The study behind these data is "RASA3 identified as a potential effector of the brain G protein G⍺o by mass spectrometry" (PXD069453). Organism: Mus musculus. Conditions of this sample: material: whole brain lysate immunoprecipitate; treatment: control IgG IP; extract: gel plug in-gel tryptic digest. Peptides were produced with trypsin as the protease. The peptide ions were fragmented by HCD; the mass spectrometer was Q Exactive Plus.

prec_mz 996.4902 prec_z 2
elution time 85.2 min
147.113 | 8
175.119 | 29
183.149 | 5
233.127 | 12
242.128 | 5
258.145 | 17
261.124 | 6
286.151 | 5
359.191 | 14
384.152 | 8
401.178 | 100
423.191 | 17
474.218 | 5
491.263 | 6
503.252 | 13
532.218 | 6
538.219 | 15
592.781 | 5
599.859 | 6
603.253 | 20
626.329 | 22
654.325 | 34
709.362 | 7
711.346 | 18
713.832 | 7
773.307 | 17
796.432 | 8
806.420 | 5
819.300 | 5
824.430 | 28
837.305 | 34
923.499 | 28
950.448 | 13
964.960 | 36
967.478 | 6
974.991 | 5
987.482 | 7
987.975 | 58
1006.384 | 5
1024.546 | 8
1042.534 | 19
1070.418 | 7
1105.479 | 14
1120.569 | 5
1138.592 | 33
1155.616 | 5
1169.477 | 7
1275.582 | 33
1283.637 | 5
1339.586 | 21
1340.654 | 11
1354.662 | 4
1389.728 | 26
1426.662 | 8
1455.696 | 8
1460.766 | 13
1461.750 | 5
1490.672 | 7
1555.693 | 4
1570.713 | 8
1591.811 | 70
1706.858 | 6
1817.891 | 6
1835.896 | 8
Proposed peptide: REDMAPHIYAVAQTAYR, 0.99
Formula: C87H134N26O26S | Matched intensity: 46% | Bonds covered: 11 of 16 | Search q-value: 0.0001 | Protein: Unconventional myosin-XVIIIa (Myo18a, Q9JMH9) | Protein positions: 467-483 | Order taken from the database: P6-H7, Y9-A10, Q13-Y16
Identified fragments: 175.119 = y1 +R | 709.362 = y6 | 1042.534 = y9 +YAV | 1155.616 = y10 +I | 1389.728 = y12 +PH | 1460.766 = y13 +A | 1591.811 = y14 +M | 1706.858 = y15 +D | 1835.896 = y16 +E | 286.151 = b2 +RE | 401.178 = b3 +D | 532.218 = b4 +M | 603.253 = b5 +A | 950.448 = b8 +PHI | 592.781 = b10++ +YA | 1283.637 = b11 +V | 1354.662 = b12 +A | 1817.891 = b16 | 1138.592 = y10-NH3 | 384.152 = b3-NH3 | 987.482 = parent-H2O++ | 987.975 = parent-NH3++